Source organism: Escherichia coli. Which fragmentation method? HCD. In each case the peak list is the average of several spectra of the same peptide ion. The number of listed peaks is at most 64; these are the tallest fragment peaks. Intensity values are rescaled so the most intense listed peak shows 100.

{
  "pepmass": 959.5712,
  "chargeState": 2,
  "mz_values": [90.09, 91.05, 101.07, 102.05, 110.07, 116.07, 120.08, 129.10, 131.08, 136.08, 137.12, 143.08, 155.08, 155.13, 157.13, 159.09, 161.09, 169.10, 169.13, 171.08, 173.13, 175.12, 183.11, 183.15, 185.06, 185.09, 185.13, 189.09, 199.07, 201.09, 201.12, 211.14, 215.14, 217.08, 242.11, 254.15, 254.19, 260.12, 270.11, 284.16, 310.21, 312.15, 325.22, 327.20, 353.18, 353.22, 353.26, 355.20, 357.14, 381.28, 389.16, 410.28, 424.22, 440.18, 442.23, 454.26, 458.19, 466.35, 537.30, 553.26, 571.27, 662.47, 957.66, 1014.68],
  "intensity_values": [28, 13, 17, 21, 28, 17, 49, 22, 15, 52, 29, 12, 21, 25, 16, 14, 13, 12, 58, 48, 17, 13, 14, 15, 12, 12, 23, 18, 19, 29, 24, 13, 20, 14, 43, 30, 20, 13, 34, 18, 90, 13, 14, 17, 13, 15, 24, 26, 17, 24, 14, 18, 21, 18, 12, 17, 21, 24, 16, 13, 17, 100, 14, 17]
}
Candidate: TSAESILTTGPVVPVIVVK[Label:13C(6)15N(2)]
Probability correct: 0.99
Mods: a heavy SILAC label on K19
Molecular formula: C81[13C]6H152N18[15N]2O27
Theoretical neutral mass: 1917.1278 Da
Explained intensity: 42%
Ion assignments: 102.05 immonium E, 137.12 y1-H2O, 155.13 y1, 161.09 a2, 171.08 b2-H2O, 189.09 b2, 242.11 b3-H2O, 254.15 internal GPV, 254.19 y2, 260.12 b3, 310.21 internal PVI, 353.22 internal GPVV, 353.26 y3, 355.20 internal TGPV, 389.16 b4, 458.19 b5-H2O, 466.35 y4, 571.27 b6-H2O, 662.47 y6, 957.66 y9, 1014.68 y10